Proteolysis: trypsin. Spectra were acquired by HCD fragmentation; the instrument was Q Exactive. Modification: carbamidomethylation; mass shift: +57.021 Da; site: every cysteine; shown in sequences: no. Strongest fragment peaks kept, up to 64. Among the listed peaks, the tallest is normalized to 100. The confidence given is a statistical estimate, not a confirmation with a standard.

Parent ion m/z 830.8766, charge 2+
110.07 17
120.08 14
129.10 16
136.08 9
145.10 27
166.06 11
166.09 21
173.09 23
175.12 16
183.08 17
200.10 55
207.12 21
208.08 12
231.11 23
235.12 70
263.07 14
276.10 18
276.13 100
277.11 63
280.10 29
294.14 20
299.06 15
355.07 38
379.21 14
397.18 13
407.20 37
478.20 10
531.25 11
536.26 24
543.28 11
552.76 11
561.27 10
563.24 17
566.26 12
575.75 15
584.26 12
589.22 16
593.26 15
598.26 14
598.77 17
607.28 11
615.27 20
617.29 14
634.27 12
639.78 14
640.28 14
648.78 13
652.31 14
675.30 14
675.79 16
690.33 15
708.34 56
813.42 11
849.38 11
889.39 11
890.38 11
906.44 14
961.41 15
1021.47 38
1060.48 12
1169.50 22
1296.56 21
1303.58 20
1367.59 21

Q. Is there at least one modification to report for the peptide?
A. Yes, the following: oxidation on M11.

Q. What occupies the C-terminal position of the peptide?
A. F = phenylalanine.

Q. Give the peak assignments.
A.
- Imm-H, 110.07
- Imm-F, 120.08
- a2, 145.10
- y1, 166.09
- b2, 173.09
- y2-H2O, 276.13
- y2-NH3, 277.11
- y2, 294.14
- a4, 379.21
- b4, 407.20
- internal PHPGF, 536.26
- b11-H2O++, 575.75
- internal PGFPTD, 615.27
- b12-H2O++, 639.78
- b12-H2O++ 13C, 640.28
- b12++, 648.78
- b13-H2O++, 675.30
- b13-NH3++, 675.79
- b7-H2O, 690.33
- b7, 708.34
- b9, 906.44
- b10, 1021.47
- b12, 1296.56
- b13, 1367.59

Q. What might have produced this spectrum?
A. TAPHPGFPTDM(ox)QAQF [99%]

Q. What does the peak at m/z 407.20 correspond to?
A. The ion b4 gives the peak at m/z 407.20; it corresponds to the first 4 residues (TAPH), charge 1+.

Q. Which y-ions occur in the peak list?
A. y1 and y2.

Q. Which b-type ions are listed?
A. b2, b4, b7, b9, b10, b12 and b13.